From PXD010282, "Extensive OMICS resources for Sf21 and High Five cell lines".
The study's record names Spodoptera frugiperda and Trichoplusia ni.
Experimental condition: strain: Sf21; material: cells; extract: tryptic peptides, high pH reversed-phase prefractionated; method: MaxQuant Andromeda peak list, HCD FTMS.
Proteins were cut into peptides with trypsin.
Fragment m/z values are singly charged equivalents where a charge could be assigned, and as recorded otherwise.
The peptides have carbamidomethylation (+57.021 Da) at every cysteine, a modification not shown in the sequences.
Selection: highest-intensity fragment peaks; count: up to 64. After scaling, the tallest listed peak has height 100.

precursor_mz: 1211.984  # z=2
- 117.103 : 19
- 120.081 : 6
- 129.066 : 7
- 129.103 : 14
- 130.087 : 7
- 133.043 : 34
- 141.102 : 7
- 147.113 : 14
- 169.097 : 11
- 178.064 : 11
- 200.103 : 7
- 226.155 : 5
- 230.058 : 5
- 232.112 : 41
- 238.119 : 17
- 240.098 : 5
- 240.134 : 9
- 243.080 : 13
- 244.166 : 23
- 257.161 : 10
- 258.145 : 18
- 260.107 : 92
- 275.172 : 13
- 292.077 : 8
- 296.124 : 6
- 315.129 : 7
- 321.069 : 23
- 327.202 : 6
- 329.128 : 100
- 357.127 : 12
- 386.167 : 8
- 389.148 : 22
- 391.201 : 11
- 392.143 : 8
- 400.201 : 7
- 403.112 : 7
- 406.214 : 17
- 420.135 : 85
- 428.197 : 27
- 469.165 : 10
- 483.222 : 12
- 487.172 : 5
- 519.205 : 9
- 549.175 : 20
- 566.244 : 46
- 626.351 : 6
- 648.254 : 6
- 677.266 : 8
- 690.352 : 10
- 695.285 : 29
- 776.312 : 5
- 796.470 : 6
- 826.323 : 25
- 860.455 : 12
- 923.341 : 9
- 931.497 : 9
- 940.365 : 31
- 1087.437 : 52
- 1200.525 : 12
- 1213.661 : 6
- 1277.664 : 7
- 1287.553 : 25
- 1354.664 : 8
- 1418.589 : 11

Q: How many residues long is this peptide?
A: It contains 19 residues.

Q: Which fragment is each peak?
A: 147.113 [y1]; 275.172 [y2]; 406.214 [y3]; 566.244 [y4]; 695.285 [y5]; 826.323 [y6]; 940.365 [y7]; 1087.437 [y8]; 1200.525 [y9]; 1287.553 [y10]; 1418.589 [y11]; 260.107 [b2]; 420.135 [b3]; 519.205 [b4]; 648.254 [b5]; 776.312 [b6]; 129.103 [y1-H2O]; 130.087 [y1-NH3]; 257.161 [y2-H2O]; 258.145 [y2-NH3]; 677.266 [y5-H2O]; 923.341 [y7-NH3]; 232.112 [a2]; 392.143 [a3]; 292.077 [internal-CM]; 321.069 [internal-CC]; 389.148 [internal-CVE]; 120.081 [immonium F]; 133.043 [immonium C(cam)]

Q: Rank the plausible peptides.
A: VCCVEQNDMSIFNMECMQK
Match probability: 99%

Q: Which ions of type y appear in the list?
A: y1, y2, y3, y4, y5, y6, y7, y8, y9, y10 and y11.

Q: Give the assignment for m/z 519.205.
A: Ion b4 is the peak at m/z 519.205: the first 4 residues (VCCV), charge 1+.